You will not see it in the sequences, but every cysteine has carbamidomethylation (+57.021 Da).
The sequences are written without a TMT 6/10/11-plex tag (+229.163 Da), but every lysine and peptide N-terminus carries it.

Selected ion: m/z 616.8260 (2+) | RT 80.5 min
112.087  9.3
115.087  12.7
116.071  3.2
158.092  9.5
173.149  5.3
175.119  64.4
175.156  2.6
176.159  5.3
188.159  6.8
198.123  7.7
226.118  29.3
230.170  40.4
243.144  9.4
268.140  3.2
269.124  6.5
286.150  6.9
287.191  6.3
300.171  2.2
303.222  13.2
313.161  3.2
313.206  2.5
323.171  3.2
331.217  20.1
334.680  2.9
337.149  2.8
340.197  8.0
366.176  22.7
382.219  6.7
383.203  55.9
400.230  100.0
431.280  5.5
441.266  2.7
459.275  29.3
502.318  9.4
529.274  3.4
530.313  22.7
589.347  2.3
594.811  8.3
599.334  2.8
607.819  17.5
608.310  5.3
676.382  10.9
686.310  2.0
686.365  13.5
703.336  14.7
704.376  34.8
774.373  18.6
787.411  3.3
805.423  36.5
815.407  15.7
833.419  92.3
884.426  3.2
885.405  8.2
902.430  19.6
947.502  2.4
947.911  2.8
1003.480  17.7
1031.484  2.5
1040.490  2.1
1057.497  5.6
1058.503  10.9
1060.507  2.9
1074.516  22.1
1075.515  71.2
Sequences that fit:
  TQASSEPQR - high
Theoretical neutral mass: 1231.6360 Da
Precursor error: +1.2 ppm
Cleavages seen: 6 of 8
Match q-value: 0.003
Protein: Uncharacterized protein (CHLRE_04g216000v5, A0A2K3DTQ6)
Protein positions: 739-747
Species: Chlamydomonas reinhardtii
Order not fixed by the main ion series: P7-Q8
Assignments: y1 (175.119), y3 (400.230), y4 (529.274), y6 (703.336), y7 (774.373), y8 (902.430), b1 (331.217), b2 (459.275), b3 (530.313), b5 (704.376), b6 (833.419), y1-NH3 (158.092), y2-NH3 (286.150), y3-H2O (382.219), y3-NH3 (383.203), y6-NH3 (686.310), y8-H2O (884.426), y8-NH3 (885.405), b2-H2O (441.266), b4-H2O (599.334), b5-H2O (686.365), b6-H2O (815.407), a1 (303.222), a2 (431.280), a3 (502.318), a5 (676.382), a6 (805.423), parent-H2O 2+ (607.819), parent-NH3 2+ (608.310), int(PQ-CO) (198.123), int(PQ) (226.118), imm R-NH3 (112.087), tag ion (230.170)

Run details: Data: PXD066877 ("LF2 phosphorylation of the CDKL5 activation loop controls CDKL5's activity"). The sample was taken from Chlamydomonas reinhardtii. The sample: method: TMT 6-plex, Q Exactive Plus. Digestion protease: trypsin. Fragment ions were generated by HCD.